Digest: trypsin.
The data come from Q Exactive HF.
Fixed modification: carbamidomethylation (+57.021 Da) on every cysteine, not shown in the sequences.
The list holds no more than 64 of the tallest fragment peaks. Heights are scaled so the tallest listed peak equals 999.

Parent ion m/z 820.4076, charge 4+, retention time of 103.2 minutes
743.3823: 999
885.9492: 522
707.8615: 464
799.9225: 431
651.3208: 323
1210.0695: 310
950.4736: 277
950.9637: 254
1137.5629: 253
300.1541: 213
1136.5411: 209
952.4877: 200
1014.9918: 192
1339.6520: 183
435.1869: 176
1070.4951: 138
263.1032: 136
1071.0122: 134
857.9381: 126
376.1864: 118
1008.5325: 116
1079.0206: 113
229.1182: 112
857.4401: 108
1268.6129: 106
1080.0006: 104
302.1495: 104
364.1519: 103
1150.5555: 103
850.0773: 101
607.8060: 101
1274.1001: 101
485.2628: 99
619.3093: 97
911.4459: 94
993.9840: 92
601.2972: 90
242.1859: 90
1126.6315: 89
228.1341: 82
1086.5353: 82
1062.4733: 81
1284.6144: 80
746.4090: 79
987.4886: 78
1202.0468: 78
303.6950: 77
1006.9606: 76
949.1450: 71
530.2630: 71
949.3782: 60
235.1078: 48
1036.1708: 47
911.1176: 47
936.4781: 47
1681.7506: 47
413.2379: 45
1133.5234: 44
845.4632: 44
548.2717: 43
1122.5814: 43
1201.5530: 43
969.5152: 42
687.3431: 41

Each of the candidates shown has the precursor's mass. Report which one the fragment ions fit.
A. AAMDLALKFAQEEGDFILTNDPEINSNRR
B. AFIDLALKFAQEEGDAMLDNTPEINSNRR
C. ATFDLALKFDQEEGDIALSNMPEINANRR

Selected: C, ATFDLALKFDQEEGDIALSNMPEINANRR. The b and y ion matches total 1 for A, 0 for B and 22 for C.

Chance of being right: 99%
Fragment assignments: 743.38 = y13++, 885.95 = y16++, 707.86 = y12++, 799.92 = y14++, 651.32 = y11++, 1210.07 = y21++, 950.47 = y17++, 300.15 = int DLA, 1136.54 = y20++, 952.49 = y8-NH3, 1014.99 = y18++, 435.19 = b4, 1070.50 = y19-NH3++, 263.10 = int FD, 857.94 = y15++ isotope, 376.19 = int FDL, 1079.02 = y19++, 229.12 = int DL, 857.44 = y15++, 1268.61 = b23++, 302.15 = b3-H2O, 364.15 = int TFD, 607.81 = y10++, 1274.10 = y22++, 485.26 = y8++, 619.31 = b6, 911.45 = y24+++ isotope, 601.30 = b6-H2O, 242.19 = int LK, 228.13 = int IN, 1284.61 = y11-NH3, 1202.05 = y21-NH3++ isotope, 530.26 = b5-H2O, 235.11 = int FD-CO, 1036.17 = y27+++, 911.12 = y24+++, 413.24 = int DLAL, 548.27 = b5, 1122.58 = b10, 1201.55 = y21-NH3++, 969.52 = y8